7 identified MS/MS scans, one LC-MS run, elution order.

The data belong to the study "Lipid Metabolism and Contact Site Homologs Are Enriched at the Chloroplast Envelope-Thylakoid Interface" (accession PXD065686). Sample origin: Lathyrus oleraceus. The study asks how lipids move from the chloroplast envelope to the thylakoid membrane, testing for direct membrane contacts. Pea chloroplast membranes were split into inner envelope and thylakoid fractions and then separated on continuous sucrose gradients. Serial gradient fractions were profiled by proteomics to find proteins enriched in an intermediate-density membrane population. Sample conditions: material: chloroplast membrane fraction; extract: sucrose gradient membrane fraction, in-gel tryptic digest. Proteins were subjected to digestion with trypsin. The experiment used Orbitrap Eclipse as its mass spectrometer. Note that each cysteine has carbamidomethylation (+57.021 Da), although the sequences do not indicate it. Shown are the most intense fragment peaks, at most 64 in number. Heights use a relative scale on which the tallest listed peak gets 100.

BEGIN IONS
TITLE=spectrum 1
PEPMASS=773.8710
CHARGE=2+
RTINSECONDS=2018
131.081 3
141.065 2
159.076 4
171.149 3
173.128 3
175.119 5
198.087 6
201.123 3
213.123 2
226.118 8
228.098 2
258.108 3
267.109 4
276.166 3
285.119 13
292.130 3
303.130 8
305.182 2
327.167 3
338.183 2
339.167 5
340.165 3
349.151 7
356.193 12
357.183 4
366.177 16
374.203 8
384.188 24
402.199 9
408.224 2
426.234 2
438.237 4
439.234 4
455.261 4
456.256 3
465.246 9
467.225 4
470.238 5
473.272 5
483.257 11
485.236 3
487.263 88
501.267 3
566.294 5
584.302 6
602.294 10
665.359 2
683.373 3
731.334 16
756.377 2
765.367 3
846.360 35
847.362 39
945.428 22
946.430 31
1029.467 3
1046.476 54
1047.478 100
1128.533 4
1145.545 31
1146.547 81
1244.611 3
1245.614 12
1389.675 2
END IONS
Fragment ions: 131.081 a2 | 141.065 b2-H2O | 159.076 b2 | 173.128 internal VT-CO | 175.119 y1 | 198.087 b3-H2O | 201.123 internal VT | 276.166 y2 | 285.119 b4-H2O | 303.130 b4 | 374.203 a5 | 384.188 b5-H2O | 402.199 b5 | 470.238 y4-NH3 | 473.272 a6 | 483.257 b6-H2O | 487.263 y4 | 501.267 b6 | 584.302 b7-H2O | 602.294 y5 | 683.373 b8-H2O | 731.334 y6 | 846.360 y7 | 945.428 y8 | 1046.476 y9 | 1145.545 y10 | 1244.611 y11
Best hit: GTGSVVTVDQ(+0.98)DPNTR
ID confidence: almost certain

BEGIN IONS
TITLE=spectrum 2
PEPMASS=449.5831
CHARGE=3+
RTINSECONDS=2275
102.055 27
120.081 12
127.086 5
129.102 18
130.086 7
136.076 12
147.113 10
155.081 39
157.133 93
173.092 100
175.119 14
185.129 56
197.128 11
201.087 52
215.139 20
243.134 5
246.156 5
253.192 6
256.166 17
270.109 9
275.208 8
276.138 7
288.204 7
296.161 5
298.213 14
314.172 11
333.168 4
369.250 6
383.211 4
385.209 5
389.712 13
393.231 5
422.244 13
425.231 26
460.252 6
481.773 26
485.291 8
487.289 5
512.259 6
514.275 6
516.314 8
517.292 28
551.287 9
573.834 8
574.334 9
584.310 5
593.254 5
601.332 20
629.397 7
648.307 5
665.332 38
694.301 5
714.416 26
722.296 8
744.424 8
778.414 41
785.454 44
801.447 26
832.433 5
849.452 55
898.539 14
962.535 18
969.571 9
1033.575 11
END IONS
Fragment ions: 102.055 imm E | 129.102 y1-H2O | 130.086 y1-NH3 | 147.113 y1 | 157.133 internal IA-CO | 173.092 a2 | 185.129 internal IA | 201.087 b2 | 215.139 internal EI-CO | 243.134 internal EI | 256.166 internal ALA | 275.208 y2 | 276.138 internal M(+15.99)K | 296.161 b3-H2O | 298.213 internal IAL | 314.172 b3 | 333.168 y5(2+) | 369.250 internal IALA | 385.209 b4 | 389.712 y6(2+) | 393.231 y7-CH4SO(2+) | 422.244 y3 | 425.231 y7(2+) | 481.773 y8(2+) | 485.291 y9-CH4SO(2+) | 487.289 y4-CH4SO | 517.292 y9(2+) | 551.287 y4 | 573.834 y10(2+) | 574.334 y10(2+) 13C | 601.332 y5-CH4SO | 648.307 y5-NH3 | 665.332 y5 | 714.416 y6-CH4SO | 778.414 y6 | 785.454 y7-CH4SO | 832.433 y7-NH3 | 849.452 y7 | 898.539 y8-CH4SO | 962.535 y8 | 969.571 y9-CH4SO | 1033.575 y9
Best hit: AEIALALNQ(+0.98)M(+15.99)KK
ID confidence: highly likely

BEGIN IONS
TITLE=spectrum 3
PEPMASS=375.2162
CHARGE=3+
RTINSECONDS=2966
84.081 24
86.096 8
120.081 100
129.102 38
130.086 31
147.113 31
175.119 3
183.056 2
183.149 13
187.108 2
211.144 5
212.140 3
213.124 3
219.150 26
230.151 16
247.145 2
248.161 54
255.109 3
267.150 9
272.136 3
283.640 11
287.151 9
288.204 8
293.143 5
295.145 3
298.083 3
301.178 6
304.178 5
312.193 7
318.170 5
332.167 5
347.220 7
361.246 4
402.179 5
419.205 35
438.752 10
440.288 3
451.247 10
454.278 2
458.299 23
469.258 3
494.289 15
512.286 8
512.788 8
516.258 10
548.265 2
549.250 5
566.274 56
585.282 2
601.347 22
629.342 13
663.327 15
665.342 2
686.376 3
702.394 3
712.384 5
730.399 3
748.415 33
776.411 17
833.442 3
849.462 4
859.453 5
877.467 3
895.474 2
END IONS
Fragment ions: 84.081 imm K-NH3 | 86.096 imm L/I | 120.081 imm F | 129.102 y1-H2O | 130.086 y1-NH3 | 147.113 y1 | 183.149 internal PI-CO | 211.144 internal PI | 219.150 a2 | 230.151 y2-H2O | 247.145 b2 | 248.161 y2 | 267.150 b4-NH3(2+) | 272.136 internal RD | 295.145 internal FF | 304.178 internal FR | 312.193 internal PIT | 361.246 y3 | 419.205 internal FRD | 438.752 y7(2+) | 440.288 y4-H2O | 451.247 internal FFR | 458.299 y4 | 512.286 y8(2+) | 512.788 y8(2+) 13C | 516.258 internal FRDP | 566.274 internal FFRD | 665.342 b5
Best hit: VFFRDPITK isolated at M+1
ID confidence: almost certain

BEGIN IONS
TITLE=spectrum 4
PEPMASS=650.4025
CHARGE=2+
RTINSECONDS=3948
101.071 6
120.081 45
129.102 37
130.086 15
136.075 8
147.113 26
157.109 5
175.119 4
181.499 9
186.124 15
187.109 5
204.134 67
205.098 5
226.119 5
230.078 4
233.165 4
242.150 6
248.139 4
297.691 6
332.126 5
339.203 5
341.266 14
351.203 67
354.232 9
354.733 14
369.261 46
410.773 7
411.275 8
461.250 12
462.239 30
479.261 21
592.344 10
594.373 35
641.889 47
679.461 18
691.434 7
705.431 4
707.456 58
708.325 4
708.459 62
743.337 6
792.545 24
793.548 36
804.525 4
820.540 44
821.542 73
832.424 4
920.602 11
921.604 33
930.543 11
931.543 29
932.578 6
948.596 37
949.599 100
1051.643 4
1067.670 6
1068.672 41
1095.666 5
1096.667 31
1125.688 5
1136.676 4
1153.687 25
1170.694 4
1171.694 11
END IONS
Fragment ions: 101.071 imm Q | 120.081 imm F | 129.102 y1-H2O | 130.086 y1-NH3 | 147.113 y1 | 186.124 y2-H2O | 187.109 y2-NH3 | 204.134 y2 | 205.098 internal FG | 226.119 internal PQ | 242.150 internal QL | 297.691 b5(2+) | 339.203 internal PQL | 341.266 a3 | 351.203 y3 | 354.232 b6(2+) | 354.733 b6(2+) 13C | 369.261 b3 | 410.773 b7(2+) | 411.275 b7(2+) 13C | 461.250 y4-H2O | 462.239 y4-NH3 | 479.261 y4 | 592.344 y5 | 594.373 b5 | 679.461 a6 | 705.431 y6 | 707.456 b6 | 708.459 b6 13C | 792.545 a7 | 793.548 a7 13C | 820.540 b7 | 821.542 b7 13C | 920.602 a8 | 921.604 a8 13C | 930.543 y8 | 931.543 y8 13C | 948.596 b8 | 949.599 b8 13C | 1067.670 a9 | 1068.672 a9 13C | 1095.666 b9 | 1096.667 b9 13C
Best hit: RIVPQLIQFGK isolated at M+1
ID confidence: almost certain

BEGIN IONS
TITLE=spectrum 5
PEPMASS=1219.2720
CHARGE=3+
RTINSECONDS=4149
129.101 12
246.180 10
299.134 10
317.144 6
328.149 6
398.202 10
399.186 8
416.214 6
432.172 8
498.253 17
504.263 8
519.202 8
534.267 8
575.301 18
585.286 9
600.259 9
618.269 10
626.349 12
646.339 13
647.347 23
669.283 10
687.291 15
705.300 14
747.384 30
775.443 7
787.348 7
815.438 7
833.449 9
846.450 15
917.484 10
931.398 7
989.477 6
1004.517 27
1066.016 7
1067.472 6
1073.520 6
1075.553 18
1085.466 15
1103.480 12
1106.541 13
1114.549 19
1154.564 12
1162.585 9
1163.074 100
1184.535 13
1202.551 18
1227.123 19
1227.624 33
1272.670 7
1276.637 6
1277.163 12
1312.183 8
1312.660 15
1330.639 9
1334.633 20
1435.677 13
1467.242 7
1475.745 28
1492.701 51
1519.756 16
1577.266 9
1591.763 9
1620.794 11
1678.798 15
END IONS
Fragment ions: 129.101 y1-H2O | 246.180 y2 | 317.144 internal SAGT | 328.149 internal PET | 398.202 b5-H2O | 399.186 internal PETA | 416.214 b5 | 498.253 internal PETAV | 504.263 y4 | 534.267 internal PPPQN | 575.301 y5 | 600.259 b7-H2O | 618.269 b7 | 646.339 y6 | 647.347 internal PPPQNI | 687.291 b8-H2O | 705.300 b8 | 747.384 y7 | 846.450 y8 | 917.484 y9 | 931.398 b10 | 1004.517 y10 | 1066.016 y22(2+) | 1075.553 y11 | 1085.466 b12-H2O | 1103.480 b12 | 1114.549 y23(2+) | 1154.564 y24-NH3(2+) | 1162.585 y12 | 1163.074 y24(2+) | 1184.535 b13-H2O | 1202.551 b13 | 1312.660 y27(2+) | 1334.633 y14 | 1435.677 y15 | 1492.701 y16 | 1519.756 y31(2+) | 1577.266 y32(2+) | 1591.763 y17 | 1620.794 y33(2+) | 1678.798 y18
Best hit: VSAGTSDSPETAVEPPPQNISVGTN(+0.98)GSASAVTAAEEVK
ID confidence: highly likely

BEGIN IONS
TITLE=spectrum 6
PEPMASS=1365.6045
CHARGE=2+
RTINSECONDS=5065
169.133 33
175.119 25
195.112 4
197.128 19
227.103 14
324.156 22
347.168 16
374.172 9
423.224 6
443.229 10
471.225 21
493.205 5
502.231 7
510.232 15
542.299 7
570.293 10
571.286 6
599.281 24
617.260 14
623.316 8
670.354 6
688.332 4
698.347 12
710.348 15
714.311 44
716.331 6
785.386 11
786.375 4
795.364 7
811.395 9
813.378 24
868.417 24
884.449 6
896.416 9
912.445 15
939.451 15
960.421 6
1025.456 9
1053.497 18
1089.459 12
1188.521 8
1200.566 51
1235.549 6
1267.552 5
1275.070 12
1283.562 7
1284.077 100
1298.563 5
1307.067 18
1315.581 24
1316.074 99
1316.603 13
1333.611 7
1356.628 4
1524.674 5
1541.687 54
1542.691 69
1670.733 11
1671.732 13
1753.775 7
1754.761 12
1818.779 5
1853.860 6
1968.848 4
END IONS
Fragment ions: 169.133 a2 | 175.119 y1 | 195.112 internal PP | 197.128 b2 | 227.103 internal PE | 324.156 internal PPE | 347.168 y3 | 374.172 internal PEF | 423.224 b4 | 471.225 internal PPEF | 493.205 y4-NH3 | 502.231 internal PEFQ | 510.232 y4 | 542.299 a5 | 570.293 b5 | 599.281 internal PPEFQ | 617.260 internal PEFQD | 623.316 y5 | 670.354 a6 | 698.347 b6 | 710.348 y6 | 714.311 y13-NH3(2+) | 785.386 a7 | 795.364 b7-H2O | 811.395 y7 | 813.378 b7 | 868.417 y8 | 884.449 a8 | 912.445 b8 | 939.451 y9 | 1053.497 y10 | 1188.521 b10 | 1200.566 y11 | 1298.563 y12-NH3 | 1307.067 y23-NH3(2+) | 1315.581 y12 | 1524.674 y14-NH3 | 1541.687 y14 | 1542.691 y14 13C | 1670.733 y15 | 1671.732 y15 13C | 1753.775 y16-CH4SO
Best hit: VPPEFQDVM(+15.99)EPEDFNAGTSLYGDR isolated at M+1
ID confidence: almost certain

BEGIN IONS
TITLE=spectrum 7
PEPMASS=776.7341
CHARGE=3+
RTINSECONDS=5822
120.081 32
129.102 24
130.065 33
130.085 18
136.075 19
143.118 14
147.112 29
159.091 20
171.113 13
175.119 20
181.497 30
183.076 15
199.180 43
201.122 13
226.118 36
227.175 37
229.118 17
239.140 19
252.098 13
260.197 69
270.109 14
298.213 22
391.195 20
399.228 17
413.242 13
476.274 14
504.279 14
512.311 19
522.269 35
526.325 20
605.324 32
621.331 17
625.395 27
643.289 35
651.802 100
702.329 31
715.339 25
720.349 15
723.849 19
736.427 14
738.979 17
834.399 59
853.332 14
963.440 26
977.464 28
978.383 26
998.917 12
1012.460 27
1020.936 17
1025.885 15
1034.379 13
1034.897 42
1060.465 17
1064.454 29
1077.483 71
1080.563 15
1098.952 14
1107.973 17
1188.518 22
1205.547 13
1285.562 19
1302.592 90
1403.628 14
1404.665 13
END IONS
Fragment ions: 143.118 internal AV-CO | 159.091 imm W | 171.113 internal AV | 175.119 y1 | 199.180 a2 | 201.122 internal LS | 226.118 internal PQ | 227.175 b2 | 229.118 internal VE | 298.213 b3 | 391.195 y3 | 399.228 internal AVEV | 413.242 internal LAVE | 504.279 y4 | 526.325 b5 | 605.324 y5 | 625.395 b6 | 643.289 y11-NH3(2+) | 651.802 y11(2+) | 702.329 y12(2+) | 720.349 y6 | 834.399 y7 | 963.440 y8 | 1060.465 y9-NH3 | 1077.483 y9 | 1188.518 y10-NH3 | 1205.547 y10 | 1285.562 y11-NH3 | 1302.592 y11 | 1403.628 y12
Best hit: LLAVEVLWTPQNENDTLSER isolated at M+1
ID confidence: almost certain